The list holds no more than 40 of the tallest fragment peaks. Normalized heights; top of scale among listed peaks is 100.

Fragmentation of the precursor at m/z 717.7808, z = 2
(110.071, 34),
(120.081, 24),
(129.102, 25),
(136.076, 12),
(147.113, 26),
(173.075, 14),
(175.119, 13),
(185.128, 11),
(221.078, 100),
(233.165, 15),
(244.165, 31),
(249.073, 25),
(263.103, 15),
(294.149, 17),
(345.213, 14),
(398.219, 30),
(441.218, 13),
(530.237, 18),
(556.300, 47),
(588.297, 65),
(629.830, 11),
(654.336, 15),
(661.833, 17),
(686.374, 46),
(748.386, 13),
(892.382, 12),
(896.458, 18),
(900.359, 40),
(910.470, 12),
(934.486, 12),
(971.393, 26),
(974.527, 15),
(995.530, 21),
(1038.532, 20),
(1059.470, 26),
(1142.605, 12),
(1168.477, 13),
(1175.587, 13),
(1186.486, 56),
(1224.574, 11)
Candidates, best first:
1) C[Methylthio]VGGTAGC[Methylthio]DAYTPK	fairly confident, 90%
Modified residues: methylthio (MMTS) blocking on C1 and methylthio (MMTS) blocking on C8
Elemental formula: C57H91N15O20S4
Error: +1.6 ppm
Bond coverage: 6 of 13
Source protein: Store-operated calcium entry-associated regulatory factor (Saraf, Q6AYN2)
Position in protein: 67-80
Protein's organism: Rattus norvegicus
Fragment ions:
147.113 → y1
244.165 → y2
345.213 → y3
900.359 → y8
971.393 → y9
1186.486 → y12
249.073 → b2
129.102 → y1-H2O
1168.477 → y12-H2O
221.078 → a2
136.076 → imm Y
Likely also present: IFHQQLEVFM[Oxidation]K/2 at m/z 718.38, with y2 294.149, b3 398.219, y3 441.218, b5 654.336, b7 896.458, y7 910.470, b8 995.530, y8 1038.532, b9 1142.605, y9 1175.587

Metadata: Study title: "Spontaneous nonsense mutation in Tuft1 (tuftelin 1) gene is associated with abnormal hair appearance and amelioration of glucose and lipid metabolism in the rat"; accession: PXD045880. Organism(s): Rattus norvegicus. Sample conditions: strain: BXH6 recombinant inbred; material: liver; genotype: Tuft1 nonsense mutant. Proteins were cut into peptides with trypsin. How were the spectra acquired? On Orbitrap Exploris 480, using HCD.